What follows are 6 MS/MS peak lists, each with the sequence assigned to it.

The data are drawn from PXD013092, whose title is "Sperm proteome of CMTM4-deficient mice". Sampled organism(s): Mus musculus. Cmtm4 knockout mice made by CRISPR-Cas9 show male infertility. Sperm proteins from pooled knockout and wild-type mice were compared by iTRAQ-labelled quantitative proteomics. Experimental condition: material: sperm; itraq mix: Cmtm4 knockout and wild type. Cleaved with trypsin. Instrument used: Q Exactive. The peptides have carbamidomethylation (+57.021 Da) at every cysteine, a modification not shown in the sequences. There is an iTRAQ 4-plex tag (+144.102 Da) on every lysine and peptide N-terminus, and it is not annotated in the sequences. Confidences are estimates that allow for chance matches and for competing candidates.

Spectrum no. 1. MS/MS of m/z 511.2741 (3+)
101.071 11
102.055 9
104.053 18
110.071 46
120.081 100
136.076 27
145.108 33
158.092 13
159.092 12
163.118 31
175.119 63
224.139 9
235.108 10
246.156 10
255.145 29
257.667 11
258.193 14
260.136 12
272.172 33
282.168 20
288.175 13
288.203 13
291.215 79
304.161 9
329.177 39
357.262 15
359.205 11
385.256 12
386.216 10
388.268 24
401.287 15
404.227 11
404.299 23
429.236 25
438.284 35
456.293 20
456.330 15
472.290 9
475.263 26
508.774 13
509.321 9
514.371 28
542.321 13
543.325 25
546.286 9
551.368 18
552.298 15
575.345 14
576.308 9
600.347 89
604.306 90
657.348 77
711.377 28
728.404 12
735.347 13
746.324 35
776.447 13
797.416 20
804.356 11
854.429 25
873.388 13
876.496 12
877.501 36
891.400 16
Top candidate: HFLDFQGSAIPR
Probability correct: 99%
Other candidates: none in contention
Mods: only the fixed ones; Neutral mass: 1530.800 Da; Residues the ladder does not order: none
Peaks accounted for: 101.071 [imm. Q], 110.071 [imm. H], 120.081 [imm. F], 145.108 [intact tag], 158.092 [y_1-NH3], 175.119 [y_1], 255.145 [y_2-NH3], 272.172 [y_2], 282.168 [b_1], 329.177 [b_4^2], 385.256 [y_3], 429.236 [b_2], 438.284 [y_4-H2O], 456.293 [y_4], 542.321 [b_3], 543.325 [y_5], 552.298 [y_10^2], 600.347 [y_6], 657.348 [b_4], 711.377 [y_7-NH3], 728.404 [y_7]

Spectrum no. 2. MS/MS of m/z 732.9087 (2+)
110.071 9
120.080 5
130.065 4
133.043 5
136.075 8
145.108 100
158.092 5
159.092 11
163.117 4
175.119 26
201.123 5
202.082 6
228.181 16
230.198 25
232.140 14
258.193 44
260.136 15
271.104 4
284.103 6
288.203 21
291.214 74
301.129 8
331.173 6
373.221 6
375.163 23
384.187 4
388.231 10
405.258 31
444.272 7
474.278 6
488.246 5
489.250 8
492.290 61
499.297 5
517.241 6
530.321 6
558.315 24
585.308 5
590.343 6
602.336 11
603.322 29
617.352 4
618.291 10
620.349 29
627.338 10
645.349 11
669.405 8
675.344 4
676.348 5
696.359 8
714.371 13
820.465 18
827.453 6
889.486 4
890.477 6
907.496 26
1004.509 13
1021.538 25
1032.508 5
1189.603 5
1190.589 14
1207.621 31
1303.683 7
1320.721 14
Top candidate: IWNSSLQSNK
Probability correct: 99%
Other candidates: none in contention
Mods: only the fixed ones; Neutral mass: 1463.803 Da; Residues the ladder does not order: S5-L6
Peaks accounted for: 145.108 [intact tag], 159.092 [imm. W], 201.123 [int(SL)], 202.082 [int(NS)], 230.198 [a_1], 258.193 [b_1], 291.214 [y_1], 301.129 [int(WN)], 388.231 [y_2-NH3], 405.258 [y_2], 444.272 [b_2], 474.278 [y_3-H2O], 492.290 [y_3], 530.321 [a_3], 558.315 [b_3], 602.336 [y_4-H2O], 603.322 [y_4-NH3], 617.352 [a_4], 620.349 [y_4], 627.338 [b_4-H2O], 645.349 [b_4], 714.371 [b_5-H2O], 820.465 [y_6], 827.453 [b_6-H2O], 889.486 [y_7-H2O], 890.477 [y_7-NH3], 907.496 [y_7], 1004.509 [y_8-NH3], 1021.538 [y_8], 1189.603 [y_9-H2O], 1190.589 [y_9-NH3], 1207.621 [y_9]

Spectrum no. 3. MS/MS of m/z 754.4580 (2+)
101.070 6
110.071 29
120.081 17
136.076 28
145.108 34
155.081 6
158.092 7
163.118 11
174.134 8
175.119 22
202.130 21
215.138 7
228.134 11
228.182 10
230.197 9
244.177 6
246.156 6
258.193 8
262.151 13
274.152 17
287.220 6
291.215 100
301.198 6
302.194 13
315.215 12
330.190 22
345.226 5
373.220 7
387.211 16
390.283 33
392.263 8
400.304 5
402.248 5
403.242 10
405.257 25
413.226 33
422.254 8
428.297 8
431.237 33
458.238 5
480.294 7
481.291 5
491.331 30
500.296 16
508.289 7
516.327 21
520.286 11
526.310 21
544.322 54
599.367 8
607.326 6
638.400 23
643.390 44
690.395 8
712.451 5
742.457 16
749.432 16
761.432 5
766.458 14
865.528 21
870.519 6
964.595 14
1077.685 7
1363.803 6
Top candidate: GQTLVVQFTVK
Probability correct: 99%
Other candidates: none in contention
Mods: only the fixed ones; Neutral mass: 1506.901 Da; Residues the ladder does not order: none
Peaks accounted for: 101.070 [imm. Q], 120.081 [imm. F], 145.108 [intact tag], 174.134 [a_1], 202.130 [b_1], 215.138 [int(TL)], 228.134 [int(VQ)], 291.215 [y_1], 302.194 [a_2], 330.190 [b_2], 390.283 [y_2], 403.242 [a_3], 413.226 [b_3-H2O], 431.237 [b_3], 491.331 [y_3], 516.327 [a_4], 526.310 [b_4-H2O], 544.322 [b_4], 638.400 [y_4], 643.390 [b_5], 742.457 [b_6], 749.432 [y_5-NH3], 766.458 [y_5], 865.528 [y_6], 870.519 [b_7], 964.595 [y_7], 1077.685 [y_8]

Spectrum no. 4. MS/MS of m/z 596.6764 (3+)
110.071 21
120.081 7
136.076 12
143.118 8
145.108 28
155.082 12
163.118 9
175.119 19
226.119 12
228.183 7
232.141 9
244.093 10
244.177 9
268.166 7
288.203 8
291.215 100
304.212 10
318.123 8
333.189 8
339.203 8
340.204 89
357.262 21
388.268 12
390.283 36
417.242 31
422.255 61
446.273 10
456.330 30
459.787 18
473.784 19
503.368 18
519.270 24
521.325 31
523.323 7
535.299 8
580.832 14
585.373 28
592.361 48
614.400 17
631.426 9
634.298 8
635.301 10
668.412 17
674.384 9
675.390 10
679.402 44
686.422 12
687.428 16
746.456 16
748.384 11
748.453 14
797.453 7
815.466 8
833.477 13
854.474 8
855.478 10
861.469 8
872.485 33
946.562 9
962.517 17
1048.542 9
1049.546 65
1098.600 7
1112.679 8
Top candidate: VLVETEGPAGVAVMK
Probability correct: 99%
Other candidates: none in contention
Mods: only the fixed ones; Neutral mass: 1787.007 Da; Residues the ladder does not order: P8-A9, G10-V11
Peaks accounted for: 145.108 [intact tag], 226.119 [int(GPA)], 244.177 [b_1], 291.215 [y_1], 357.262 [b_2], 422.255 [y_2], 456.330 [b_3], 521.325 [y_3], 585.373 [b_4], 592.361 [y_4], 668.412 [b_5-H2O], 686.422 [b_5], 748.453 [y_6], 797.453 [b_6-H2O], 815.466 [b_6], 854.474 [b_7-H2O], 872.485 [b_7]

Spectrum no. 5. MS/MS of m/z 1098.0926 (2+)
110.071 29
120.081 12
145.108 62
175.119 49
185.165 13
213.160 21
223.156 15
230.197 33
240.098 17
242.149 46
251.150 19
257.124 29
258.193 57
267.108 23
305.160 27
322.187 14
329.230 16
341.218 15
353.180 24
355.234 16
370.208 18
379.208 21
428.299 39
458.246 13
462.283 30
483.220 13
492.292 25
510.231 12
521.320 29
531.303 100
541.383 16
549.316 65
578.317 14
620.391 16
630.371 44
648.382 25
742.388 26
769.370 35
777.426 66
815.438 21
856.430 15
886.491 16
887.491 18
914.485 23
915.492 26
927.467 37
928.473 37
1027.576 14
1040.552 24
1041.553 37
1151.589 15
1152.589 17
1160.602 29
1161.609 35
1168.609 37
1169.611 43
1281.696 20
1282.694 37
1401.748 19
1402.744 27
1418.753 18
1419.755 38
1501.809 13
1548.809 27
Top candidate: LFGSVEHLQLANSYGLFR
Probability correct: 99%
Other candidates: none in contention
Mods: only the fixed ones; Neutral mass: 2194.171 Da; Residues the ladder does not order: F2-G3, S13-Y14, G15-L16
Peaks accounted for: 110.071 [imm. H], 120.081 [imm. F], 145.108 [intact tag], 175.119 [y_1], 223.156 [int(HL-CO)], 230.197 [a_1], 242.149 [int(LQ)], 251.150 [int(HL)], 258.193 [b_1], 267.108 [int(EH)], 305.160 [y_2-NH3], 322.187 [y_2], 355.234 [int(LQL)], 379.208 [int(HLQ)], 462.283 [b_3], 492.292 [y_4], 521.320 [a_4], 531.303 [b_4-H2O], 549.316 [b_4], 578.317 [b_9^2], 620.391 [a_5], 630.371 [b_5-H2O], 648.382 [b_5], 742.388 [y_6], 777.426 [b_6], 856.430 [y_7], 886.491 [a_7], 887.491 [a_7+i], 914.485 [b_7], 915.492 [b_7+i], 927.467 [y_8], 928.473 [y_8+i], 1027.576 [b_8], 1040.552 [y_9], 1151.589 [y_10-NH3], 1152.589 [y_10-NH3+i], 1168.609 [y_10], 1169.611 [y_10+i], 1281.696 [y_11], 1418.753 [y_12]

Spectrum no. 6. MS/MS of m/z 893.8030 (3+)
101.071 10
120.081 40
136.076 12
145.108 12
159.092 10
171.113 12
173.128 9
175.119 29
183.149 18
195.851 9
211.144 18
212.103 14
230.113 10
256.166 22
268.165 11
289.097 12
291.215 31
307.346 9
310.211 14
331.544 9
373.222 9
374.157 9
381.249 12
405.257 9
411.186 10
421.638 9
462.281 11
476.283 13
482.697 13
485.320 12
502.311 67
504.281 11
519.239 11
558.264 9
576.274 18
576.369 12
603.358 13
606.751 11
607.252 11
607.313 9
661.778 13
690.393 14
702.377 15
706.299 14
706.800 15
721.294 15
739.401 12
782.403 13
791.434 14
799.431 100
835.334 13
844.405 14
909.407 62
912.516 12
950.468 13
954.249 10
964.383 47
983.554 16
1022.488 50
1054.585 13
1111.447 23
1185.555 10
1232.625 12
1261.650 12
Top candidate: SSSTSWELPLVAVCQVTSTPNK
Probability correct: 90%
Other candidates: none in contention
Mods: only the fixed ones; Neutral mass: 2678.387 Da; Residues the ladder does not order: S1-E7, P9-L10, V11-V16
Peaks accounted for: 101.071 [imm. Q], 145.108 [intact tag], 159.092 [imm. W], 291.215 [y_1], 310.211 [int(PLV)], 381.249 [int(PLVA)], 405.257 [y_2], 502.311 [y_3], 576.274 [b_5-H2O], 603.358 [y_4], 690.393 [y_5], 791.434 [y_6], 909.407 [b_7], 1022.488 [b_8], 1232.625 [b_10]